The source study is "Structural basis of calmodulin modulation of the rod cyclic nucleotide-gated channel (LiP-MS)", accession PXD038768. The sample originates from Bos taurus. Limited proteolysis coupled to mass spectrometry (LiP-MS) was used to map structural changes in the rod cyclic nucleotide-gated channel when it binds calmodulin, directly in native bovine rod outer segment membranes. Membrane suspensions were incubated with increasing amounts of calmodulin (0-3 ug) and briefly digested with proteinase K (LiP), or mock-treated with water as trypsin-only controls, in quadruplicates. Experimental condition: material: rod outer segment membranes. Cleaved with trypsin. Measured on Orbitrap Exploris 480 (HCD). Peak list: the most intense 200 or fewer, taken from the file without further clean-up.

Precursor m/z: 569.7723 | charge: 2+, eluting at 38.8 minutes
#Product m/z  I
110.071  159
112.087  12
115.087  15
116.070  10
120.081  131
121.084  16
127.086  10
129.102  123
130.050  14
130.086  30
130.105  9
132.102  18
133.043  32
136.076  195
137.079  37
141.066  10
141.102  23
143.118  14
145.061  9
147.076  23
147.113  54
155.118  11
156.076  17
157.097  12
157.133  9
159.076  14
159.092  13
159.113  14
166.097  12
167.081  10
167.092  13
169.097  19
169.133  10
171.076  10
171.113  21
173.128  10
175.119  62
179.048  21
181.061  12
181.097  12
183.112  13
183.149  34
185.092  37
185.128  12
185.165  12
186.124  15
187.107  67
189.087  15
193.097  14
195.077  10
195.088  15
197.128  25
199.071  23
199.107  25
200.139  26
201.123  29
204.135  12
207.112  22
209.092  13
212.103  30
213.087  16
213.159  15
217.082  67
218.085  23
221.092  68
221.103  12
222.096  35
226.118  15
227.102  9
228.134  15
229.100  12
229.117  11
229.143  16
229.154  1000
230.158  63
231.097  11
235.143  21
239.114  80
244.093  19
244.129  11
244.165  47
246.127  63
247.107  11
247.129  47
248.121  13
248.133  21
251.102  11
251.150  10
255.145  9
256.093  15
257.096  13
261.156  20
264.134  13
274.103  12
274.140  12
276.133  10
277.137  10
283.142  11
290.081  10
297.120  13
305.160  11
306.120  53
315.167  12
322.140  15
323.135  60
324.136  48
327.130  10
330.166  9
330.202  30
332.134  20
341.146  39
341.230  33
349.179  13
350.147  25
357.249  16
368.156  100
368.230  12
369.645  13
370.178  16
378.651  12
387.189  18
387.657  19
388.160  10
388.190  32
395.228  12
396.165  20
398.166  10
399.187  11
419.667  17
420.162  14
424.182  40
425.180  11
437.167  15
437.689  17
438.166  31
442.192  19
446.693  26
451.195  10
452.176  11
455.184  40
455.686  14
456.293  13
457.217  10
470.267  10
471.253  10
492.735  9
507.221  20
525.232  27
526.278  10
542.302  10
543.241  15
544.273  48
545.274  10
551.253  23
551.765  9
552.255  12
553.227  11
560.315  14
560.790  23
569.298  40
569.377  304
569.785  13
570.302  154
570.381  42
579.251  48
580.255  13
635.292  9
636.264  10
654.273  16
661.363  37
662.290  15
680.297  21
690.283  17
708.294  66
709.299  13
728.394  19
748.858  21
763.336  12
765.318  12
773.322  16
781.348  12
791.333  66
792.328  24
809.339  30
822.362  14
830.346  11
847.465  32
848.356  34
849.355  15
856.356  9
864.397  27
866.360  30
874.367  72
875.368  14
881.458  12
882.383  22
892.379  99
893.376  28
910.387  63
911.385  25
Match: HTEPNETTPL
Confidence: 0.99
Modified residues: none
Monoisotopic mass: 1137.5302 Da
Backbone bonds with an ion: 7 of 9
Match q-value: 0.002
Protein: Neural cell adhesion molecule 1 (NCAM1, P31836)
Measured neutral mass: 1137.530 Da
Specificity: one end was not made by the enzyme
Residues the ladder does not order: H1-T2, P4-N5
Peak annotations: immonium H (110.07); y(1)+ (132.10); TP-CO internal (171.11); TP-H2O internal (181.10); TP internal (199.11); EP-H2O internal (209.09); PN internal (212.10); TE-H2O internal (213.09); b(2)-H2O+ (221.10); EP internal (227.10); y(2)+ (229.15); y(2)+ isotope (230.16); TE internal (231.10); b(2)+ (239.11); NE internal (244.09); EPN-H2O internal (323.14); y(3)+ (330.20); EPN internal (341.15); b(3)-H2O+ (350.15); b(3)+ (368.16); b(7)-H2O++ (396.17); TEPN internal (442.19); b(8)-H2O++ (446.69); PNETT internal (543.24); a(5)+ (551.25); a(5)+ isotope (552.26); b(5)+ (579.25); b(5)+ isotope (580.26); a(6)+ (680.30); b(6)-H2O+ (690.28); b(6)+ (708.29); b(6)+ isotope (709.30); a(7)+ (781.35); b(7)-H2O+ (791.33); b(7)+ (809.34); b(8)-H2O+ (892.38); b(8)-H2O+ isotope (893.38); b(8)+ (910.39); b(8)+ isotope (911.39)